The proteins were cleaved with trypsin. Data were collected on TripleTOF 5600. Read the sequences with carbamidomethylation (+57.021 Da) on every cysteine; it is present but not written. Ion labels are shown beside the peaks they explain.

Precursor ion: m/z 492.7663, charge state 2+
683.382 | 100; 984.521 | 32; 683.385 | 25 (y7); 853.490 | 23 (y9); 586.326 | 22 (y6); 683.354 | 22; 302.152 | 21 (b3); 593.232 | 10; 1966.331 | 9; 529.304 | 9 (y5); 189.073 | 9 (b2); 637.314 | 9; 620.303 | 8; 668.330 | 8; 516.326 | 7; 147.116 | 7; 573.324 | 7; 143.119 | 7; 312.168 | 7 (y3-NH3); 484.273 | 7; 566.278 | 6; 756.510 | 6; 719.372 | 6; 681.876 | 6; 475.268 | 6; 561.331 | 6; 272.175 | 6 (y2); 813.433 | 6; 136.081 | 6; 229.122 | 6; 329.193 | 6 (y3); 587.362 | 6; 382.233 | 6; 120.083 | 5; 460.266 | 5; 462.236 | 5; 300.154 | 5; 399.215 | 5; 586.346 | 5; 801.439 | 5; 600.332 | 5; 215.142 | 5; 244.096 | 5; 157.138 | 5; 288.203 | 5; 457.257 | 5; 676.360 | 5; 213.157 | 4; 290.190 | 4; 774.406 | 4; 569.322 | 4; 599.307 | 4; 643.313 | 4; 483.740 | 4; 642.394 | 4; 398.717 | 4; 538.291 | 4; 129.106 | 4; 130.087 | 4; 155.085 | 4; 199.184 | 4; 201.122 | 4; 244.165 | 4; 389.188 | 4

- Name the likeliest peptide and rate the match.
  MGLPGSIGPR (0.99)

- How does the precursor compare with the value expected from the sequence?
  Theory gives m/z 492.7684; the error is then -4.3 ppm.

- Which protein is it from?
  Collagen alpha-1 IV chain (TcWFU_004748, A0ABR4QGX5, Taenia crassiceps), residues 71 to 80; number of other genes with the same peptide: 1.